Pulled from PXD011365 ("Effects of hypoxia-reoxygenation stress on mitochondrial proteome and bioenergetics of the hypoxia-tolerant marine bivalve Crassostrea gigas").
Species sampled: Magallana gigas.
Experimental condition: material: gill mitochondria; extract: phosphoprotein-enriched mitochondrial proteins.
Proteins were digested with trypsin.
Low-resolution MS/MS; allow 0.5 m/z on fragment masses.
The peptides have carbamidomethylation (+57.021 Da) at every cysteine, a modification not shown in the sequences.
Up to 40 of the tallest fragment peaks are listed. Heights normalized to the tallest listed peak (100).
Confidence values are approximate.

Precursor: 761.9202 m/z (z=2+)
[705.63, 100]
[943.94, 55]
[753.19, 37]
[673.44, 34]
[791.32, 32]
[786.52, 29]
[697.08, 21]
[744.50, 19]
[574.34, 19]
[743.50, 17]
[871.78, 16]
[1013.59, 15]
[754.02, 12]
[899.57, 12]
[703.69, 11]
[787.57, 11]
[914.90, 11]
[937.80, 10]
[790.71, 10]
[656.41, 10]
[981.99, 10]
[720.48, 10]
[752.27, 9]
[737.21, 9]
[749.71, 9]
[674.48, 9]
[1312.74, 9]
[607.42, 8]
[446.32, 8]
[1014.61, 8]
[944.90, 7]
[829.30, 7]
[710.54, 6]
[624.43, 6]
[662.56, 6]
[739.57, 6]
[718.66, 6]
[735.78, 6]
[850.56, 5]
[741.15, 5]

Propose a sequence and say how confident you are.
LPGNQNLIVQEAAR (99%)

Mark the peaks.
446.32: y(4); 574.34: y(5); 607.42: b(6)-NH3; 624.43: b(6); 656.41: y(6)-NH3; 673.44: y(6); 674.48: y(6) M+1; 705.63: y(13)^2; 720.48: b(7)-NH3; 753.19: parent-H2O^2; 786.52: y(7); 787.57: y(7) M+1; 850.56: b(8); 899.57: y(8); 1013.59: y(9); 1014.61: y(9) M+1; 1312.74: y(12)

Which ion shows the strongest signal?
m/z 705.63 is due to y(13)^2, that is, the last 13 residues (PGNQNLIVQEAAR), charge 2+.

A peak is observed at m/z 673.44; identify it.
The signal at m/z 673.44 corresponds to y(6), namely the last 6 residues (VQEAAR), charge 1+.

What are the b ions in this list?
b6 and b8.